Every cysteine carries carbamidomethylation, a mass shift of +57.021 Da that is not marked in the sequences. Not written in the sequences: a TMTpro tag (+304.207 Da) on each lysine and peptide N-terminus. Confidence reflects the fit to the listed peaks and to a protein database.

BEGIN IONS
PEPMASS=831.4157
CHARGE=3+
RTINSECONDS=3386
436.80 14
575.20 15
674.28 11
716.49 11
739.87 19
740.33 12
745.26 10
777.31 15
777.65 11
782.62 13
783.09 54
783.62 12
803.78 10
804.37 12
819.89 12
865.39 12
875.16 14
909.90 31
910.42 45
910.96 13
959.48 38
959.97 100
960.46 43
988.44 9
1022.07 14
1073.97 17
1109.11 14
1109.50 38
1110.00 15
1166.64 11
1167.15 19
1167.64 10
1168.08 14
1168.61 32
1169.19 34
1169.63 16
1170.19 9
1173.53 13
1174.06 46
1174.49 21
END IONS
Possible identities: {"LPHDGSIVDEHGSVAVGGNAEQ": "90%"}
Error: -0.4 ppm
Bond coverage: 7 of 21
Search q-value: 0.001
Protein match: Proteasome subunit alpha (prcA, A0A291Q4N4)
Organism: Streptomyces formicae
Cleavage: one end was not made by the enzyme
Peak identities:
575.20,y6
674.28,y7
739.87,b20+++
745.26,y8
910.42,b15++
959.97,b16++
988.44,y11
1073.97,b19++
1109.50,b20++
1174.06,b21++

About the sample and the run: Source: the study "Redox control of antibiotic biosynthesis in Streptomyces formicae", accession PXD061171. Species: Streptomyces formicae. Recorded for this sample: material: whole-cell biomass; medium: SFM agar; time: 5 days growth. The protease here was trypsin. Setup: Orbitrap Eclipse, CID. Low-resolution MS/MS; allow 0.5 m/z on fragment masses.